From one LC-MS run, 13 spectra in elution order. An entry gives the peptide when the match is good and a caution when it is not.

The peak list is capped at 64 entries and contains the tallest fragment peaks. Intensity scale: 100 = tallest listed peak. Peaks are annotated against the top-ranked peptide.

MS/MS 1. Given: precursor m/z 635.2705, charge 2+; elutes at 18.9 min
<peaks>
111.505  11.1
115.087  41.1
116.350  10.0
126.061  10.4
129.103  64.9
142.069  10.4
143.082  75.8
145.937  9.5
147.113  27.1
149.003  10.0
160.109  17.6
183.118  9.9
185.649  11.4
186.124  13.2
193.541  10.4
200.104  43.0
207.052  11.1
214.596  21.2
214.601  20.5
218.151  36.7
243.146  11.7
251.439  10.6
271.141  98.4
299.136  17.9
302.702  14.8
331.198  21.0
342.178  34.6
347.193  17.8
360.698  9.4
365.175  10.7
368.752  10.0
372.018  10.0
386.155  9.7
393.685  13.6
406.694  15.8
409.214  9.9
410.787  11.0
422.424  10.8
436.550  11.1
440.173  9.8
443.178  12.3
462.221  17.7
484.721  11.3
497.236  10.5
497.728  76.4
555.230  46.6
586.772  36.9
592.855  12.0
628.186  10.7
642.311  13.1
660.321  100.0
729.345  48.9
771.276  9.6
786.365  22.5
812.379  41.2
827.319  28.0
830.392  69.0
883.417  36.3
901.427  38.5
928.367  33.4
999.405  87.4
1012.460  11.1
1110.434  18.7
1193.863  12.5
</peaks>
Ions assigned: {"y6": 660.321, "b3": 271.141, "y9": 999.405, "b2": 143.082, "y8-H3PO4": 830.392, "y1-H2O": 129.103, "y7-H3PO4": 729.345, "y10-H2O++": 555.230, "internal-AQ": 200.104, "a2": 115.087, "y9-H3PO4": 901.427, "y2": 218.151, "b4": 342.178, "y8": 928.367, "y7": 827.319, "y1": 147.113, "y10-NH3": 1110.434, "y3": 347.193, "y4": 462.221, "y6-H2O": 642.311, "internal-PTDE": 443.178, "a3": 243.146, "y7-H3PO4++": 365.175}
Candidate sequences:
1. AAQATS(ph)PTDEAK [99%]

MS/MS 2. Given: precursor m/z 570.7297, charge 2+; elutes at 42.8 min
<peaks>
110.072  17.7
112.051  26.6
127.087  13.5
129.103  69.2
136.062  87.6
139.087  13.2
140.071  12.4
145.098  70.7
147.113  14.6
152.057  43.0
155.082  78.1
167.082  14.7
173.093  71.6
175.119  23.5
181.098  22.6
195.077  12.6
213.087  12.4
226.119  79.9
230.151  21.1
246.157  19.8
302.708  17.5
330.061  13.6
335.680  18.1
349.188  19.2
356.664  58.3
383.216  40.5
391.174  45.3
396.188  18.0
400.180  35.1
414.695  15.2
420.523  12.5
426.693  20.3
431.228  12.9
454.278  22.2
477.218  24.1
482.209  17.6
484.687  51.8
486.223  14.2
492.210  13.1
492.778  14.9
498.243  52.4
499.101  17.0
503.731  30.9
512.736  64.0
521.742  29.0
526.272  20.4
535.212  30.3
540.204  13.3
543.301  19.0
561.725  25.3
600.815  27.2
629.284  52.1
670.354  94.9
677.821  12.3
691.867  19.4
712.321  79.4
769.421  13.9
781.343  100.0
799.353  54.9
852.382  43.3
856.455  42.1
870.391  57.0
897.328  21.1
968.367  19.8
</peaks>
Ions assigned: {"b3-H2O": 226.119, "y6-H3PO4": 712.321, "b2-H2O": 155.082, "b2": 173.093, "a2": 145.098, "y6-H3PO4++": 356.664, "y8-H3PO4": 870.391, "y7-H3PO4": 799.353, "y4": 498.243, "y5": 629.284, "y8++": 484.687, "y3": 383.216, "y7-H3PO4++": 400.180, "y9++": 535.212, "precursor-H3PO4++": 521.742, "precursor-H2O++": 561.725, "y1": 175.119, "y7": 897.328, "y8": 968.367, "y2": 246.157, "Imm-H": 110.072, "y9-H3PO4++": 486.223}
Candidate sequences:
1. ATAST(ph)MDHAR [98%]

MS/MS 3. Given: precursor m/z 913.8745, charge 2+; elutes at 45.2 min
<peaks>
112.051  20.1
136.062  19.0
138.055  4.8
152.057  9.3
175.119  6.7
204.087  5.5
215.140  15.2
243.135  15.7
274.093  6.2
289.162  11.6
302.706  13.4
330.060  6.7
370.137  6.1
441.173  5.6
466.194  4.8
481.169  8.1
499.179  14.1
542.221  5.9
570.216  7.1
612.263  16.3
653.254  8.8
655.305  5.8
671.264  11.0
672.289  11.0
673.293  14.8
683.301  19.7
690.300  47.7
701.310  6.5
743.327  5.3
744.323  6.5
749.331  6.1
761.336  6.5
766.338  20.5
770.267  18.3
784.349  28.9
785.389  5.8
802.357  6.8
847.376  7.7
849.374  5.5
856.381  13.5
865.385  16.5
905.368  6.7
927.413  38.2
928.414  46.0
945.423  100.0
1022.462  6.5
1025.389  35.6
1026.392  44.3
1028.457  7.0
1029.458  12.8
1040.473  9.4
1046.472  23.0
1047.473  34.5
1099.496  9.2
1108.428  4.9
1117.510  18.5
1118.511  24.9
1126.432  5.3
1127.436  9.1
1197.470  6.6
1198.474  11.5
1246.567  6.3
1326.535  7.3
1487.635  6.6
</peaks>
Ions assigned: {"y7": 690.300, "y10 13C": 1026.392, "y10-H3PO4": 927.413, "y10": 1025.389, "b9-H2O": 784.349, "b8-H2O": 683.301, "b7-H2O": 612.263, "b2": 243.135, "a2": 215.140, "y3": 289.162, "y7-H2O": 672.289, "y12-H3PO4": 1099.496, "y11-H3PO4": 1028.457, "b9": 802.357, "y1": 175.119, "precursor-NH3++": 905.368, "y12": 1197.470, "y8": 761.336, "b8": 701.310, "y11": 1126.432, "y8-H2O": 743.327, "y11-H2O": 1108.428}
Candidate sequences:
1. IEGSN(deam)GAATPS(ph)APC(cam)GSGGR [90%]

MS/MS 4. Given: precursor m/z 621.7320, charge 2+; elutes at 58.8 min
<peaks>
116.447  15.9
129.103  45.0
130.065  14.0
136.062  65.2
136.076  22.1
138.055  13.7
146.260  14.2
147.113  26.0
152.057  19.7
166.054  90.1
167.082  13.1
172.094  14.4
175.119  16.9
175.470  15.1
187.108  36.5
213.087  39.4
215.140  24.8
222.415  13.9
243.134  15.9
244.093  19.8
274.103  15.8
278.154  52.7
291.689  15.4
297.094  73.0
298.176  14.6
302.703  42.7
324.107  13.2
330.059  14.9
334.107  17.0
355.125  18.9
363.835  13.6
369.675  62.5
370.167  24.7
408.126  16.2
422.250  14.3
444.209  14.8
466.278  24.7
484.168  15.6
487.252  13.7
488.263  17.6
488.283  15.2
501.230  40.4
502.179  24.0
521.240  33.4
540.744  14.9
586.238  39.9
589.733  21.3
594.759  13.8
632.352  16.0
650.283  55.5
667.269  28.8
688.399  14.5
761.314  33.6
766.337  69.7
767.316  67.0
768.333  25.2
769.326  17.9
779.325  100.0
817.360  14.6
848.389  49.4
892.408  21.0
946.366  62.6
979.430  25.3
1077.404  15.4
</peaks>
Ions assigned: {"y1": 166.054, "y2": 297.094, "b8": 946.366, "b8-H3PO4": 848.389, "b4": 586.238, "b9-H3PO4": 979.430, "Imm-Y": 136.076, "precursor-CH4SO++": 589.733, "b4-H3PO4": 488.263, "y3-H2O": 408.126, "internal-SGE": 274.103, "b9": 1077.404, "b2": 324.107}
Candidate sequences:
1. RS(ph)YVSSGEMM(ox) [50%]

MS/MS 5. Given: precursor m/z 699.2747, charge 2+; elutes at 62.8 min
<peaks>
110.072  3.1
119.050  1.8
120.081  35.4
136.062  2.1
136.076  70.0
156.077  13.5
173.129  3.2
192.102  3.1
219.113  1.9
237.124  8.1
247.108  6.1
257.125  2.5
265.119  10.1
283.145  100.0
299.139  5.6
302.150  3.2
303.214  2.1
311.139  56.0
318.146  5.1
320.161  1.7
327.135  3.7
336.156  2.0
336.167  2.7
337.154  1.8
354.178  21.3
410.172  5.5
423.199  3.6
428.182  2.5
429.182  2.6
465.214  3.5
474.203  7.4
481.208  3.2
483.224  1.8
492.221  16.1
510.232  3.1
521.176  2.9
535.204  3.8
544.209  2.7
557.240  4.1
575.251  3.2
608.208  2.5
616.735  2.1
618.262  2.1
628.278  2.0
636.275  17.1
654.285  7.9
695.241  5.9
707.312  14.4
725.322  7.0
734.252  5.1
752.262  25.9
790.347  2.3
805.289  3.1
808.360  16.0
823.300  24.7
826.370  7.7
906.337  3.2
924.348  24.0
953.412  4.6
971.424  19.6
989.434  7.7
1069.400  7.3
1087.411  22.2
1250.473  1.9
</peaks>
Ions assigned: {"a2": 283.145, "Imm-Y": 136.076, "b2": 311.139, "Imm-F": 120.081, "y7": 752.262, "y8": 823.300, "y9": 924.348, "y10": 1087.411, "y3": 354.178, "y1": 156.077, "internal-YT": 265.119, "internal-YT-CO": 237.124, "y7-H3PO4": 654.285, "y10-H3PO4": 989.434, "y9-H3PO4": 826.370, "b3": 474.203, "y10-H2O": 1069.400, "y8-H3PO4": 725.322, "internal-YT-H2O": 247.108, "y6": 695.241, "internal-YY-CO": 299.139, "internal-YYT-H2O": 410.172, "y7-H2O": 734.252, "internal-YTA-H2O": 318.146, "b4-H2O": 557.240, "y10-H2O++": 535.204, "internal-YY": 327.135, "y4-H3PO4": 423.199, "y9-H2O": 906.337, "b4": 575.251, "y8-H2O": 805.289, "Imm-H": 110.072, "y5-H3PO4": 510.232, "y4": 521.176, "y3-H2O": 336.167, "y10++": 544.209, "y2": 257.125, "internal-YYT": 428.182, "y5": 608.208, "b7": 790.347, "y11-H2O++": 616.735, "b5-H2O": 628.278, "internal-YTA": 336.156, "y11": 1250.473}
Candidate sequences:
1. FYYTAGSSS(ph)PTH [98%]

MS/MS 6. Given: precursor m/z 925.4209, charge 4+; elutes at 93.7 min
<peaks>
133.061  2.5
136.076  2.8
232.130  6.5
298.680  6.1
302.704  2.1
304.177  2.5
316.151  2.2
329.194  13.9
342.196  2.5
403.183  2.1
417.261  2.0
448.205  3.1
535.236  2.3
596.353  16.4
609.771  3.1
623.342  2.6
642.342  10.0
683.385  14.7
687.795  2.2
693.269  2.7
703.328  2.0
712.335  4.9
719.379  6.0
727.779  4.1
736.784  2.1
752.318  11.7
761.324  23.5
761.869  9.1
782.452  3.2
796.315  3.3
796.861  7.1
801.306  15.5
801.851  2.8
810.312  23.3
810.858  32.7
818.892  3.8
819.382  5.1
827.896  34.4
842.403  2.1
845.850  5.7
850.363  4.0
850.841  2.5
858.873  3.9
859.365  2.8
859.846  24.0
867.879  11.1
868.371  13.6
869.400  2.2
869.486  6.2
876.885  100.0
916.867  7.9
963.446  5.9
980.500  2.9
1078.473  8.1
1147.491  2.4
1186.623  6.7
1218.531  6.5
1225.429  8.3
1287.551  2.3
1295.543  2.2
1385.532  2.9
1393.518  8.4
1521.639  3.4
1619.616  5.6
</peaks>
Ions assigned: {"b14-H3PO4++": 761.324, "b14++": 810.312, "y6": 596.353, "b14-H2O++": 801.306, "y7": 683.385, "y3": 329.194, "y13++": 642.342, "b12": 1393.518, "b10": 1225.429, "y12": 1186.623, "y9": 869.486, "y6++": 298.680, "y15++": 719.379, "b14": 1619.616, "b14-H3PO4": 1521.639, "y8": 782.452, "Imm-Y": 136.076, "y7++": 342.196, "b12-H3PO4": 1295.543, "b13-H2O++": 736.784}
Candidate sequences:
1. DKDS(ph)PETEENPAPEPRSATEPGPPGYSVSPAVPGR with an M+1 precursor [80%]
2. DKDSPET(ph)EENPAPEPRSATEPGPPGYSVSPAVPGR with an M+1 precursor [10%]
These differ only in where the modification sits.

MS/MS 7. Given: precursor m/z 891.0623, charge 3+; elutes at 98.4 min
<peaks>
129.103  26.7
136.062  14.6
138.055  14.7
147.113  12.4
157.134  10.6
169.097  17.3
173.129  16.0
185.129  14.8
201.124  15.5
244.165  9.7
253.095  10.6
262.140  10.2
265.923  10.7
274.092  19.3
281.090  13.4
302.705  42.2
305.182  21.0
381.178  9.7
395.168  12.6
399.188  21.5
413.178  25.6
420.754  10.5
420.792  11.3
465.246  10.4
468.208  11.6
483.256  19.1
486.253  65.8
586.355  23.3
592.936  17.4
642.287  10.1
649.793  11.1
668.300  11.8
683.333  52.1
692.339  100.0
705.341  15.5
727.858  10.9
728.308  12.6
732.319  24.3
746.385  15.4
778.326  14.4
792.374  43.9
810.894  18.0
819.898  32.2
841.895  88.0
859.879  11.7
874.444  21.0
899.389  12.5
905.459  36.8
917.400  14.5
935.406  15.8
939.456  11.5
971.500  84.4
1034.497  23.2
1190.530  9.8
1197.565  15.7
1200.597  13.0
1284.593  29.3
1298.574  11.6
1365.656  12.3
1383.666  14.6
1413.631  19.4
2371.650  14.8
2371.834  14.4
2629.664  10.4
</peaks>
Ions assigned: {"y16++": 692.339, "y10": 971.500, "y10++": 486.253, "y16-H2O++": 683.333, "y19++": 819.898, "y1-H2O": 129.103, "internal-PGGGGS": 413.178, "y6": 586.355, "y3": 305.182, "y9": 874.444, "y19-H2O++": 810.894, "internal-AP": 169.097, "a2": 173.129, "b10-H3PO4": 935.406, "b2": 201.124, "y7": 746.385, "internal-AL": 185.129, "y16": 1383.666, "y1": 147.113, "y16-H2O": 1365.656, "y17++": 727.858, "internal-AL-CO": 157.134, "b13-H3PO4": 1190.530}
Candidate sequences:
1. SISSS(ph)SFGAEPSAPGGGGSPGAC(cam)PALGTK [20%]
2. SISS(ph)SSFGAEPSAPGGGGSPGAC(cam)PALGTK [20%]
3. SIS(ph)SSSFGAEPSAPGGGGSPGAC(cam)PALGTK [20%]
4. SISSSS(ph)FGAEPSAPGGGGSPGAC(cam)PALGTK [15%]
These differ only in where the modification sits.

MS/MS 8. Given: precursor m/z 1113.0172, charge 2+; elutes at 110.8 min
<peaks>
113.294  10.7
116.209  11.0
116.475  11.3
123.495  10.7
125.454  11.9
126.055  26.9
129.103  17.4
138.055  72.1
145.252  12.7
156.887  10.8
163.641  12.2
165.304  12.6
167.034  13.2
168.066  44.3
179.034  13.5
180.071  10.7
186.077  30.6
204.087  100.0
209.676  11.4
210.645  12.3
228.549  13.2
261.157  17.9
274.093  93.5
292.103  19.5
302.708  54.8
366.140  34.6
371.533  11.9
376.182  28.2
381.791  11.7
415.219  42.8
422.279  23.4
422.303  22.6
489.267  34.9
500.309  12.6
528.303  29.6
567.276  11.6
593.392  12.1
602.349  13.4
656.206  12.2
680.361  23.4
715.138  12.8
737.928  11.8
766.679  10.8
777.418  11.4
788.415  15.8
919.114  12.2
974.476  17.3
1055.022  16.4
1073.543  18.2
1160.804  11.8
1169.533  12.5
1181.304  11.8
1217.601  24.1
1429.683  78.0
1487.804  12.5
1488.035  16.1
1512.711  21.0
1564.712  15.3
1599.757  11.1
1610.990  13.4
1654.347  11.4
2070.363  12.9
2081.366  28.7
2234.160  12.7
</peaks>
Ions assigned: {"y14": 1429.683, "b4": 415.219, "y4": 489.267, "b5": 528.303, "y3": 376.182, "y12": 1217.601, "y15-H3PO4": 1512.711, "y10": 1073.543, "y2": 261.157, "y1-H2O": 129.103, "y9": 974.476, "y7": 788.415, "y5": 602.349, "a5": 500.309, "y16-H3PO4": 1599.757}
Candidate sequences:
1. LTAELST(ph)PDGSVADGEILDNK [85%]
2. LTAELS(ph)TPDGSVADGEILDNK [15%]
These differ only in where the modification sits.

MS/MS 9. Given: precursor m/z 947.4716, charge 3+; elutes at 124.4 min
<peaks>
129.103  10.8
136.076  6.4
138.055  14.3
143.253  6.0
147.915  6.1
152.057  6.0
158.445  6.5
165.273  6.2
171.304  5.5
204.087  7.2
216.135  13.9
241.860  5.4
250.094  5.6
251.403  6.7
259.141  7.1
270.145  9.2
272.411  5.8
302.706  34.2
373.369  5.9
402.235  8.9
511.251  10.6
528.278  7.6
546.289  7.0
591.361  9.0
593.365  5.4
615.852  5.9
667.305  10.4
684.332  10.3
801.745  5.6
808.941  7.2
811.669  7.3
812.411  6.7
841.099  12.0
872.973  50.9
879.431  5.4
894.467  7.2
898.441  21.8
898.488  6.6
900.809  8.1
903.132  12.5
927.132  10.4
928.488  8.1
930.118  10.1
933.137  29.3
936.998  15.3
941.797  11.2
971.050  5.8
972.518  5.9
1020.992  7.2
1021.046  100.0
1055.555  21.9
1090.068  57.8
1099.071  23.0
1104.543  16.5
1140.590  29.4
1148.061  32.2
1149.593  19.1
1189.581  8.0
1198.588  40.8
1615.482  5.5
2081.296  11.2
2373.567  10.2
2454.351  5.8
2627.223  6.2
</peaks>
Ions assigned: {"y20++": 1021.046, "y17++": 872.973, "y23++": 1198.588, "y22++": 1148.061, "y22-H3PO4++": 1099.071, "y21-H3PO4++": 1055.555, "y23-H3PO4++": 1149.593, "y21++": 1104.543, "y18++": 936.998, "b3-H2O": 270.145, "y5": 591.361, "y18-NH3++": 928.488, "y23-H2O++": 1189.581, "b5-NH3": 528.278, "y15++": 808.941, "y19++": 972.518, "y11++": 615.852}
Candidate sequences:
1. VSTRTSS(ph)PAQGAEASVSALRPDLGFVR with an M+1 precursor [90%]

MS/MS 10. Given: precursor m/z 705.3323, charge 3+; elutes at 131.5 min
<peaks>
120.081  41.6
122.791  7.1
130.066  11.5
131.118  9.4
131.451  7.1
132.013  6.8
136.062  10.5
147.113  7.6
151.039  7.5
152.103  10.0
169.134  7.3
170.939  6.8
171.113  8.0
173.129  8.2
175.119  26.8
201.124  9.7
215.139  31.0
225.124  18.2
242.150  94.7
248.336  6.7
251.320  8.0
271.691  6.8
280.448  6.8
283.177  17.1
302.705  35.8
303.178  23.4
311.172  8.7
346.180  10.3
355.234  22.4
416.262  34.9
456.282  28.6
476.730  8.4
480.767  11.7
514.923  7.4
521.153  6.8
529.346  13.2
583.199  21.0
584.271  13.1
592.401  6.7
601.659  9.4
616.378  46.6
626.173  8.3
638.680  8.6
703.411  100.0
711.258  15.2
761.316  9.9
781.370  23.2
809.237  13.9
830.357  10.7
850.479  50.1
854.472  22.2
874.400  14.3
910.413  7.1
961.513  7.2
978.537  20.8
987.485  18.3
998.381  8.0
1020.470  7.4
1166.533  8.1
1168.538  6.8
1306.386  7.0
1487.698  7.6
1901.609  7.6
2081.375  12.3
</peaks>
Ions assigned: {"y6": 703.411, "b2": 242.150, "y7": 850.479, "y5": 616.378, "Imm-F": 120.081, "y3": 416.262, "internal-IT": 215.139, "b4": 456.282, "y1": 175.119, "y2": 303.178, "b3": 355.234, "y8": 978.537, "b2-NH3": 225.124, "y4": 529.346, "y8-H2O++": 480.767, "internal-SL": 201.124, "internal-SL-CO": 173.129, "b11-H3PO4": 1166.533, "y8-NH3": 961.513}
Candidate sequences:
1. LQITPDS(ph)N(deam)GEQFSSLIQR [90%]

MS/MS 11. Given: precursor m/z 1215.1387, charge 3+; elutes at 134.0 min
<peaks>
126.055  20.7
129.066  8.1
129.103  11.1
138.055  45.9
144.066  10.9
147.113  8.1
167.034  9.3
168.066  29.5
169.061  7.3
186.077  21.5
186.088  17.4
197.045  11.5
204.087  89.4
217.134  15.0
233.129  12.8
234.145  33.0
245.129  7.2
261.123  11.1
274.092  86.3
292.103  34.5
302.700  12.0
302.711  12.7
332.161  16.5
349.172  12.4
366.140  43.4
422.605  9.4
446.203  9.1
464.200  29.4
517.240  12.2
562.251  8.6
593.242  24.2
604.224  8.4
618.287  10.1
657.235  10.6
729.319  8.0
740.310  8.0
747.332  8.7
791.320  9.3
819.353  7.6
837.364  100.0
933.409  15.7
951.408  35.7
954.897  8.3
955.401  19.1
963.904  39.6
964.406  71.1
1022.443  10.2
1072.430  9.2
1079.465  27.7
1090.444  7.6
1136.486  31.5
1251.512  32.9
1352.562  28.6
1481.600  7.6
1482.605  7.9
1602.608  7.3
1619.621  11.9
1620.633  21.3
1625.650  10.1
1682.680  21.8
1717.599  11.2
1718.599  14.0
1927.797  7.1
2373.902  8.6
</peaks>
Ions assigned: {"y7": 837.364, "y8": 951.408, "y2": 234.145, "y12": 1251.512, "y11": 1136.486, "y4": 464.200, "y13": 1352.562, "y10": 1079.465, "y5": 593.242, "b15-H2O 13C": 1620.633, "b2": 186.088, "internal-PYA": 332.161, "b8": 933.409, "internal-PF-CO": 217.134, "internal-PY-CO": 233.129, "y3": 349.172, "b5": 517.240, "b15-H2O": 1619.621, "y1-H2O": 129.103, "internal-PY": 261.123, "y9": 1022.443, "b6": 618.287, "b4": 446.203, "b7": 747.332, "internal-PYATE": 562.251, "internal-PFEDD": 604.224, "y19-H3PO4++": 954.897, "internal-GA": 129.066, "y1": 147.113, "b7-H2O": 729.319, "y6": 740.310, "y14 13C": 1482.605, "y14": 1481.600, "y7-H2O": 819.353, "b2-NH3": 169.061, "internal-PF": 245.129}
Candidate sequences:
1. GQPYATEWSDDESGNPFGGS(ph)ETN(deam)GGANPFEDDSK [90%]

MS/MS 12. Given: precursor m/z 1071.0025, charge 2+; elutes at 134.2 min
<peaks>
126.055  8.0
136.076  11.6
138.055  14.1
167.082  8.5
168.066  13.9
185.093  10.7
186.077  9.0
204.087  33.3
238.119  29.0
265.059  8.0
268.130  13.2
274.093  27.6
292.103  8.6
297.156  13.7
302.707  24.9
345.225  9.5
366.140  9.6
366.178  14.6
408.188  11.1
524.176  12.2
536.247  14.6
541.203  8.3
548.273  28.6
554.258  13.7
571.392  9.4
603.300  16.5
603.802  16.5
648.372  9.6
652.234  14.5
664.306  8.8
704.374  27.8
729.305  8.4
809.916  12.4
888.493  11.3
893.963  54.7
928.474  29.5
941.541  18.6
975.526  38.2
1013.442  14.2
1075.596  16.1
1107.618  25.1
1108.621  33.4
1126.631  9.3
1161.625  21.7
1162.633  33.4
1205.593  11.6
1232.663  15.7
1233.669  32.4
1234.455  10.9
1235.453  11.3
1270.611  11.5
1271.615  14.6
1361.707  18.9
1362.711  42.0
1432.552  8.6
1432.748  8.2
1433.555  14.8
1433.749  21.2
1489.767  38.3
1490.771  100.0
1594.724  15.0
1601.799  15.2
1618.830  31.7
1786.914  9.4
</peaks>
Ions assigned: {"y15": 1489.767, "y9": 975.526, "y5": 548.273, "y6": 704.374, "y11": 1161.625, "y13": 1361.707, "y12": 1232.663, "b6": 652.234, "b6-H3PO4": 554.258, "internal-PAQ": 297.156, "b5": 524.176, "y8": 888.493, "y14": 1432.748}
Candidate sequences:
1. TSS(ph)PAQGAEASVSALRPDLGF [70%]
2. TS(ph)SPAQGAEASVSALRPDLGF [20%]
3. T(ph)SSPAQGAEASVSALRPDLGF [5%]
These differ only in where the modification sits.

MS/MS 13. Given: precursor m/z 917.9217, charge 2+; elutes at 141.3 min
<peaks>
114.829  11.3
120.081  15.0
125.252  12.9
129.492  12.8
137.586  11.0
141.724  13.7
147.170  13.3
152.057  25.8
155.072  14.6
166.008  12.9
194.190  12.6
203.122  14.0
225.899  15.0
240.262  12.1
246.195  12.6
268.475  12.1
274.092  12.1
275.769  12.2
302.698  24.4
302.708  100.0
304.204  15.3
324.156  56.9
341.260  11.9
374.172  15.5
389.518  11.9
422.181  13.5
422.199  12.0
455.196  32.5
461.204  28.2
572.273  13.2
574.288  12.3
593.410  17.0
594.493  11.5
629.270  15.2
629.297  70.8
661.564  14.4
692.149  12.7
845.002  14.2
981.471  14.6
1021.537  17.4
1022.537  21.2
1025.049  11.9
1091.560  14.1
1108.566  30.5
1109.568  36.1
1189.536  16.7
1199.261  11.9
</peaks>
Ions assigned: {"y6": 629.297, "internal-PPE": 324.156, "b11-H3PO4 13C": 1109.568, "internal-PPEM": 455.196, "b11-H3PO4": 1108.566, "b4": 461.204, "b10-H3PO4 13C": 1022.537, "b10-H3PO4": 1021.537, "internal-PFE": 374.172, "Imm-F": 120.081, "y10": 981.471, "b5": 574.288}
Candidate sequences:
1. SPFEIIS(ph)PPASPPEMVG [90%]

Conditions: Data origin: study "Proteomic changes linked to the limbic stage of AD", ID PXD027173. Sample from Homo sapiens. The sample: material: brain tissue, hippocampal formation; clinical group: Alzheimer's disease (Braak stage III-IV); extract: Fe(III)-IMAC phosphopeptide enrichment. Proteins were subjected to digestion with trypsin. For these measurements the instrument was Q Exactive HF and fragmentation was done by HCD.